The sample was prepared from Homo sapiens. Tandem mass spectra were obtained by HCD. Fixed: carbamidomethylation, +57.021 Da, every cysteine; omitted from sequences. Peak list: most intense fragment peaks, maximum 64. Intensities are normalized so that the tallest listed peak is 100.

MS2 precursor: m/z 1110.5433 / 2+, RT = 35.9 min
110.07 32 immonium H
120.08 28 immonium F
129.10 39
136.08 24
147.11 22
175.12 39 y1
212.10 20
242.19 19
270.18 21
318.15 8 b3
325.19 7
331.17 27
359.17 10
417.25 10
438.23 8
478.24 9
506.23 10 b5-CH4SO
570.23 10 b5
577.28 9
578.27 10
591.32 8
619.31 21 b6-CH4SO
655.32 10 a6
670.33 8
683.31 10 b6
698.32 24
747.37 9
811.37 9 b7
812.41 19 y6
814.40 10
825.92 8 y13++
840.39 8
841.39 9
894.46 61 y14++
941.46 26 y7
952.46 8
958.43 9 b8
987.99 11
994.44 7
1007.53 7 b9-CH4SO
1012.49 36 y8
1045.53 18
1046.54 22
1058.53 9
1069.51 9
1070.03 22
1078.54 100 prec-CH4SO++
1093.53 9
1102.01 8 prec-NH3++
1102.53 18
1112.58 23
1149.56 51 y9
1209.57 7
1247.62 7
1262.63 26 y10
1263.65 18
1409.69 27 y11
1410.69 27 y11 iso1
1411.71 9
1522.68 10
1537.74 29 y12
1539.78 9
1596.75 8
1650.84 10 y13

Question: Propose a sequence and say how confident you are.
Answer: {"M[Oxidation]VADHLQFLHAECHNIIR": "confident, 99%"}

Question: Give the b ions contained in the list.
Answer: b3, b5, b6, b7 and b8.

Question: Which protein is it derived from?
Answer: Cullin-2 (CUL2, Q13617), residues 270 to 287.

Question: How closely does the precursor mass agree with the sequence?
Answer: The theoretical m/z is 1110.5437, which gives an error of -0.3 ppm.